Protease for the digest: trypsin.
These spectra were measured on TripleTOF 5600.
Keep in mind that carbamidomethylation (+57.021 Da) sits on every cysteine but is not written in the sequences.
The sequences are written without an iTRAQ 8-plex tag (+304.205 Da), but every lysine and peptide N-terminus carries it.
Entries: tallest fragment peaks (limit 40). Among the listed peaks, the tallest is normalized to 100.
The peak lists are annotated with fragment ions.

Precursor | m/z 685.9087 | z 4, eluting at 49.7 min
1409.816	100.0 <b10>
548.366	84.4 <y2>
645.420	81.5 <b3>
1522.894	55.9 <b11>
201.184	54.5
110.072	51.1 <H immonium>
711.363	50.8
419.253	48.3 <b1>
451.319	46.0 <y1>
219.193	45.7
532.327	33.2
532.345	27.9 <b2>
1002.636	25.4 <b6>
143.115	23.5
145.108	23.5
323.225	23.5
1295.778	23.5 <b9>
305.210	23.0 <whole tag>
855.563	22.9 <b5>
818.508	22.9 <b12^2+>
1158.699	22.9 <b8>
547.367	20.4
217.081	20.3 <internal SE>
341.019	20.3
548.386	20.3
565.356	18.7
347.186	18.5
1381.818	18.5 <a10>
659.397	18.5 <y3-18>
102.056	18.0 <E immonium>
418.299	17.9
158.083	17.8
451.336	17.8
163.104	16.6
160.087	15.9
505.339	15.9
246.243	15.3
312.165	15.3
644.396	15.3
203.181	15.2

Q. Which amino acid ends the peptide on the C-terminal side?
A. K (lysine).

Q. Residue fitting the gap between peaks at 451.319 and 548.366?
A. The match is proline (P): gap 97.047, residue mass 97.053.

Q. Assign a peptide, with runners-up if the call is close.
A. {"NLLPLFVGHNLLLVSEEPK": "firm, 99%"}

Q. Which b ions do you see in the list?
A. b1, b2, b3, b5, b6, b8, b9, b10, b11 and b12.

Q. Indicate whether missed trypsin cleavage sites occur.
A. No.